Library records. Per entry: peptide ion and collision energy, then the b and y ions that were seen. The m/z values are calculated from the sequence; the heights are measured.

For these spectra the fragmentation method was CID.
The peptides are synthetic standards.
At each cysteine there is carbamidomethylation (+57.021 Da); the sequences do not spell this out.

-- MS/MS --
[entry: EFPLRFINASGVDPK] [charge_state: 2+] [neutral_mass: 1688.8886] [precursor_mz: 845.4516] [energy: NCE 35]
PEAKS
1446.738 : 1.000 [b13]
1331.711 : 0.040 [b12]
1175.621 : 0.020 [b10]
1088.589 : 0.020 [b9]
1047.547 : 0.010 [y10]
1017.552 : 0.010 [b8]
903.509 : 0.020 [b7]
790.425 : 0.010 [b6]
787.394 : 0.030 [y8]
780.930 : 0.170 [y14^2]
772.399 : 0.020 [b14^2]
707.396 : 0.030 [y13^2]
643.356 : 0.010 [b5]
602.314 : 0.020 [y6]
244.166 : 0.090 [y2]

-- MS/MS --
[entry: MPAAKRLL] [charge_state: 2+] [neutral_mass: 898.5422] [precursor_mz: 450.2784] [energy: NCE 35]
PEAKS
768.509 : 0.267 [y7]
671.456 : 0.222 [y6]
600.419 : 0.167 [y5]
529.382 : 0.133 [y4]
499.270 : 0.033 [b5]
401.287 : 0.222 [y3]
384.731 : 1.000 [b7^2]
371.175 : 0.067 [b4]
336.232 : 0.267 [y6^2]
300.713 : 0.033 [y5^2]
300.138 : 0.089 [b3]
229.101 : 0.044 [b2]

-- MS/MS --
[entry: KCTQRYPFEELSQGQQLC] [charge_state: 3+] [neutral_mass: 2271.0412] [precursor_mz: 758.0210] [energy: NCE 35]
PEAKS
1338.599 : 0.010 [y11]
1191.531 : 0.010 [y10]
1081.525 : 0.010 [b8]
1072.480 : 0.050 [y17^2]
1062.488 : 0.030 [y9]
1047.507 : 1.000 [b17^2]
992.465 : 0.140 [y16^2]
990.965 : 0.550 [b16^2]
941.941 : 0.030 [y15^2]
934.456 : 0.020 [b7]
933.446 : 0.040 [y8]
926.936 : 0.220 [b15^2]
877.912 : 0.020 [y14^2]
862.907 : 0.070 [b14^2]
837.404 : 0.040 [b6]
834.396 : 0.210 [b13^2]
820.362 : 0.050 [y7]
770.367 : 0.060 [b12^2]
733.330 : 0.080 [y6]
726.851 : 0.200 [b11^2]
674.340 : 0.100 [b5]
670.309 : 0.050 [b10^2]
605.271 : 0.070 [y5]
548.250 : 0.010 [y4]
541.266 : 0.030 [b8^2]
420.191 : 0.030 [y3]
292.133 : 0.040 [y2]